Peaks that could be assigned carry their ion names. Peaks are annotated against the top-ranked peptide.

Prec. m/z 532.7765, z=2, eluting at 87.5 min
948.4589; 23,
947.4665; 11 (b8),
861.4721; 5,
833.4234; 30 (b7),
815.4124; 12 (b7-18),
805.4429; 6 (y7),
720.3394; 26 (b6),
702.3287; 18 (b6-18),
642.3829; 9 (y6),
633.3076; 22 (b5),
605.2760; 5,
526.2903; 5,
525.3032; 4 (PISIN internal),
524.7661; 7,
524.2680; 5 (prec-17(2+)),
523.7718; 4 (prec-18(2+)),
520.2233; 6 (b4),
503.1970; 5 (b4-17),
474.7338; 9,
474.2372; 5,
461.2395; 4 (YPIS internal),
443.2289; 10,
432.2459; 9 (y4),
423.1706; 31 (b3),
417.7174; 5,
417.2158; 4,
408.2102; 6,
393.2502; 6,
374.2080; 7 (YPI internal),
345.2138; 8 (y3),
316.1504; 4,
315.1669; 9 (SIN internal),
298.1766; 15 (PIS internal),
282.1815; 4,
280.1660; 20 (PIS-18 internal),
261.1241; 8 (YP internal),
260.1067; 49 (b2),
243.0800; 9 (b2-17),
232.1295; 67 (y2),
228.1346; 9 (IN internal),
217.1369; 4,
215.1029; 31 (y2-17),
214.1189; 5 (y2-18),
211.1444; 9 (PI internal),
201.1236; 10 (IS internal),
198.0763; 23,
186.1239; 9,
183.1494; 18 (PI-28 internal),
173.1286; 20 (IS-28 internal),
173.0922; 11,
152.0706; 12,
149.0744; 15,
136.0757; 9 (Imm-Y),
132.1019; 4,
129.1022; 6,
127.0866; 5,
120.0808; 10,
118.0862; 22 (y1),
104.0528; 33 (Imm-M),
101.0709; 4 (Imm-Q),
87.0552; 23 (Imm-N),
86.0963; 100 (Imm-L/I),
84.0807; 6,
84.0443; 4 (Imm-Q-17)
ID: MQYPISINV (firm)
Mods: none; Elemental formula: C48H77N11O14S; Calculated monoisotopic mass: 1063.5372 Da; Precursor mass error: +1.2 ppm; Explained intensity: 78%; Backbone bonds with an ion: 7 of 8; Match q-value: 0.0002; Organism: Homo sapiens; Order taken from the database: M1-Q2

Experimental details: Organism of origin: Homo sapiens. Sample conditions: run type: fraction series; strain: SK-N-MC expressing HLA-A*02:01; material: cells; health: Ewing sarcoma; treatment: interferon gamma; dose: 100 IU/mL; time: 24 h; extract: HLA class I peptides (bb7.2 immunoprecipitation); fraction: 4. The analysis was done without digesting the sample with a protease. Run on Orbitrap Fusion, fragmented with HCD.